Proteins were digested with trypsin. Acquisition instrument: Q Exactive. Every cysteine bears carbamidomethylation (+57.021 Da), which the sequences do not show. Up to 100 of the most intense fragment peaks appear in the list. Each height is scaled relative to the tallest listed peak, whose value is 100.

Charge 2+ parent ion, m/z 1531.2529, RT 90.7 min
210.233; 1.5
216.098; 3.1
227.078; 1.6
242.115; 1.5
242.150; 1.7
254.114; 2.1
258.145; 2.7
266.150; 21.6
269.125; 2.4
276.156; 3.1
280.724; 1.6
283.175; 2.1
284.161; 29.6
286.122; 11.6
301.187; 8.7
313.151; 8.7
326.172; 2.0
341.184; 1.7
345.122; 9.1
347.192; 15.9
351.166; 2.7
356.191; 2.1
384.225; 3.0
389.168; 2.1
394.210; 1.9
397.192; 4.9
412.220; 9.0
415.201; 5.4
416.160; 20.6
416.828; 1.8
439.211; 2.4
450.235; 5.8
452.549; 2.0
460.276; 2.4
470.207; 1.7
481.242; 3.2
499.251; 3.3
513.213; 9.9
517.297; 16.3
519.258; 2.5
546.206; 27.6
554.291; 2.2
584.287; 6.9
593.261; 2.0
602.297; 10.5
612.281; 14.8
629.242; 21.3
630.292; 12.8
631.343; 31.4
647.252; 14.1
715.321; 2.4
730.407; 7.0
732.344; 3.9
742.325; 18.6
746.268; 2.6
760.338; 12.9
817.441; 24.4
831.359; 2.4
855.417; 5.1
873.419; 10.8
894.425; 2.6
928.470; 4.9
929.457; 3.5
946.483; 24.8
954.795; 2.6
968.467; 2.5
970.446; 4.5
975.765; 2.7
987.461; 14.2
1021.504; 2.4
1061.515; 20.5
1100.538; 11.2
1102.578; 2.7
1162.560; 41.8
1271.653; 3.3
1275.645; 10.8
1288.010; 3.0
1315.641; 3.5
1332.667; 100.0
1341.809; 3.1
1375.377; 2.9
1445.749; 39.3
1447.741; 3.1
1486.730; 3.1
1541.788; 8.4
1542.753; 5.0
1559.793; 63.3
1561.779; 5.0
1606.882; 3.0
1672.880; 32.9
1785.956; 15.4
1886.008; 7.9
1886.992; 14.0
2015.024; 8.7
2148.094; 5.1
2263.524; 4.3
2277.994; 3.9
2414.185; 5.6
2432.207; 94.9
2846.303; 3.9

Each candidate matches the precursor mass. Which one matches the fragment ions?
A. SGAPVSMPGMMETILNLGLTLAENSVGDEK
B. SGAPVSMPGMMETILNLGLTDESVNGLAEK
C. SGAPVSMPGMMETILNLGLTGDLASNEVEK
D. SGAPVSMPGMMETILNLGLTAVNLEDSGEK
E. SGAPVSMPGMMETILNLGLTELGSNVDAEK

The answer is B.

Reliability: firm
Peak assignments: 276.156 y2; 347.192 y3; 460.276 y4; 517.297 y5; 631.343 y6; 730.407 y7; 817.441 y8; 946.483 y9; 1061.515 y10; 1162.560 y11; 1275.645 y12; 1332.667 y13; 1445.749 y14; 1559.793 y15; 1672.880 y16; 1785.956 y17; 1886.992 y18; 2432.207 y23; 216.098 b3; 313.151 b4; 412.220 b5; 499.251 b6; 630.292 b7; 258.145 y2-H2O; 928.470 y9-H2O; 929.457 y9-NH3; 1315.641 y13-NH3; 1541.788 y15-H2O; 1542.753 y15-NH3; 2414.185 y23-H2O; 394.210 b5-H2O; 481.242 b6-H2O; 612.281 b7-H2O; 384.225 a5; 602.297 a7; 242.150 internal GLA; 266.150 internal PVS-H2O; 284.161 internal PVS; 286.122 internal MPG; 356.191 internal NGLA; 415.201 internal PVSM; 546.206 internal PGMME; 647.252 internal PGMMET